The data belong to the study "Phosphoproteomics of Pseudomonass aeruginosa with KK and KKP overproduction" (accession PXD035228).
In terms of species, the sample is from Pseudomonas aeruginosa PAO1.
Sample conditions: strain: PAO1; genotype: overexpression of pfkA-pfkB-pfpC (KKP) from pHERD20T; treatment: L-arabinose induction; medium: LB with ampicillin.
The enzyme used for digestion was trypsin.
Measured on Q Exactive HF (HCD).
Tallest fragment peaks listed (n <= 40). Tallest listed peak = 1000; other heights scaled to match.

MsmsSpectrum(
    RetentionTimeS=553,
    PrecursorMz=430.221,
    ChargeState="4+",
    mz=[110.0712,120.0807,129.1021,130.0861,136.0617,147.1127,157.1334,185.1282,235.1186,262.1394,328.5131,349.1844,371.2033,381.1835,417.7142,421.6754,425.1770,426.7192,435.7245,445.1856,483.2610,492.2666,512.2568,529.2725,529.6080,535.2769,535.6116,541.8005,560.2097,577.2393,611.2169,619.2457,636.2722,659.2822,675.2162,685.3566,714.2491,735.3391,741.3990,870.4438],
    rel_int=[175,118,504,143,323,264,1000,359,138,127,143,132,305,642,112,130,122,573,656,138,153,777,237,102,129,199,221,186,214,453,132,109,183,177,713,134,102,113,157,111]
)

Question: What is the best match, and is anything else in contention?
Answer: NPHTGEVIETKGGNHK
Confidence: 0.99

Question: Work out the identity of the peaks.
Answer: 147.1127 is y1, 512.2568 is y5, 741.3990 is y7, 371.2033 is y7 2+, 870.4438 is y8, 435.7245 is y8 2+, 492.2666 is y9 2+, 328.5131 is y9 3+, 541.8005 is y10 2+, 685.3566 is y13 2+, 535.2769 is y15 3+, 636.2722 is b6, 735.3391 is b7, 129.1021 is y1-H2O, 130.0861 is y1-NH3, 381.1835 is y3-NH3, 426.7192 is y8-H2O 2+, 483.2610 is y9-H2O 2+, 619.2457 is b6-NH3, 235.1186 is internal PH, 425.1770 is internal HTGE, 110.0712 is immonium H, 535.6116 is y15 3+ isotope

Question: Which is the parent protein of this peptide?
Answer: MvaT (mvaT, Q9HW86), residues 87 to 102.

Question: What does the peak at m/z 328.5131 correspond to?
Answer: The ion observed at m/z 328.5131 is y9 3+. It represents the last 9 residues (IETKGGNHK), charge 3+.

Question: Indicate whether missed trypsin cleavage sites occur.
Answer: No cut occurred after K11, so the count is 1.